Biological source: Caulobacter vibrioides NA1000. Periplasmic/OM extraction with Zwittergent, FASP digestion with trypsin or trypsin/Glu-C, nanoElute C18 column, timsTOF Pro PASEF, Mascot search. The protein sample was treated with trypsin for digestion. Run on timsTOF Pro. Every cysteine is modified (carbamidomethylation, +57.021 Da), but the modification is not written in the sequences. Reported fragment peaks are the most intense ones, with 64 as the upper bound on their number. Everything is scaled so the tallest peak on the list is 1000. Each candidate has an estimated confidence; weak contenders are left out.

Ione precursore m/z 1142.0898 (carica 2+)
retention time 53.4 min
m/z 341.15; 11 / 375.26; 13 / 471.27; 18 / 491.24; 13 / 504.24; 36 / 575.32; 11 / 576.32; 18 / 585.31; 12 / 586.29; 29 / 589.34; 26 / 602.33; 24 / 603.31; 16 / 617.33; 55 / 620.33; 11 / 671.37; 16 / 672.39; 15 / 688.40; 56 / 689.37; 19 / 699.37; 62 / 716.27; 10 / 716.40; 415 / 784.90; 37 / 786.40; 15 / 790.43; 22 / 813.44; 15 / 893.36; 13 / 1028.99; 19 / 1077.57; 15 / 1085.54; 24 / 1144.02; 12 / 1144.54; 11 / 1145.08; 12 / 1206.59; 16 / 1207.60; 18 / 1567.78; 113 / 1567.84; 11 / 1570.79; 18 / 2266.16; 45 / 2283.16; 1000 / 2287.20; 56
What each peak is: 504.24 -> internal LENF; 585.31 -> y4-NH3; 602.33 -> y4; 617.33 -> b5; 671.37 -> y5-H2O; 688.40 -> a6; 689.37 -> y5; 699.37 -> b6-NH3; 716.40 -> b6; 790.43 -> y6; 813.44 -> b7; 1028.99 -> y17(2+); 1077.57 -> b9; 1085.54 -> y18(2+); 1206.59 -> b10; 1567.78 -> y13; 2283.16 -> precursor
Possible identities:
1) ILENFVPTYESTVTSQLWR | 0.99
PTMs: none | Monoisotopic mass: 2282.1583 Da | Backbone bonds with an ion: 10 of 18 | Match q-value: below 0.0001 | Protein: Glutamyl-tRNA(Gln) amidotransferase subunit A (gatA, B8GZJ5) | Location: 93-111 | Protein's organism: Caulobacter vibrioides